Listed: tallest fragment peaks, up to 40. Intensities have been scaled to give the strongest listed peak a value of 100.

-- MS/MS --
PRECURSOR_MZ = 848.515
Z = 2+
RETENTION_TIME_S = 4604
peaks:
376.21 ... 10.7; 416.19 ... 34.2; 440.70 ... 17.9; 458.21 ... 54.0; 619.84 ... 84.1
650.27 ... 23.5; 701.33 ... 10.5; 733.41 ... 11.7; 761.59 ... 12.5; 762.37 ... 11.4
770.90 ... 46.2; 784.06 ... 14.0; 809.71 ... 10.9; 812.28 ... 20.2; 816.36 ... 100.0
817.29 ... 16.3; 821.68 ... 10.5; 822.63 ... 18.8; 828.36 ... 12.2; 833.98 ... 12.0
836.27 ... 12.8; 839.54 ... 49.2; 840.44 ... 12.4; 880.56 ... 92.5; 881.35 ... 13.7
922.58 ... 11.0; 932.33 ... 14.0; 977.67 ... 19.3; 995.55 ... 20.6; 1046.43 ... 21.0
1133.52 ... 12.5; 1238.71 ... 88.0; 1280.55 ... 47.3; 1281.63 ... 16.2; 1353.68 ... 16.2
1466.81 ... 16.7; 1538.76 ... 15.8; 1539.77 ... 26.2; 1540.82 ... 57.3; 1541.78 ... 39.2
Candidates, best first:
1. (+229.16)-LDGSVDFK(+229.16)K(+229.16) (99%)
Modified residues: a TMT 6/10/11-plex tag on the N-terminus, a TMT 6/10/11-plex tag on K8 and a TMT 6/10/11-plex tag on K9
Chemical formula: C69[13C]12H133N14[15N]3O21
Theoretical neutral mass: 1695.0176 Da
Cleavages seen: 6 of 8
Species: Homo sapiens
Order not shown by the fragments: G3-V5
Annotated peaks:
m/z 376.21: y1
m/z 458.21: b2
m/z 619.84: y7++
m/z 701.33: b5
m/z 733.41: y2
m/z 816.36: b6
m/z 817.29: b6 isotope
m/z 839.54: precursor-H2O++
m/z 880.56: y3
m/z 995.55: y4
m/z 1238.71: y7
m/z 1353.68: y8

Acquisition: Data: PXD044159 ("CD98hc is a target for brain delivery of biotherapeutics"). In terms of species, the sample is from Homo sapiens. The study engineers an Fc-based transport vehicle binding CD98hc (SLC3A2) to carry antibodies across the blood-brain barrier, and characterises its kinetics and biodistribution in knock-in mice and cynomolgus monkeys. These runs are TMT-multiplexed proteomics of isolated brain vessels (capillaries), likely used to profile membrane transporter targets such as CD98hc at the blood-brain barrier. The runs are two TMT sets, each split into 8 high-pH fractions. Proteolysis: trypsin. Instrument = Orbitrap Fusion; fragmentation = CID. Fragments were measured at unit resolution, so match them within 0.5 m/z.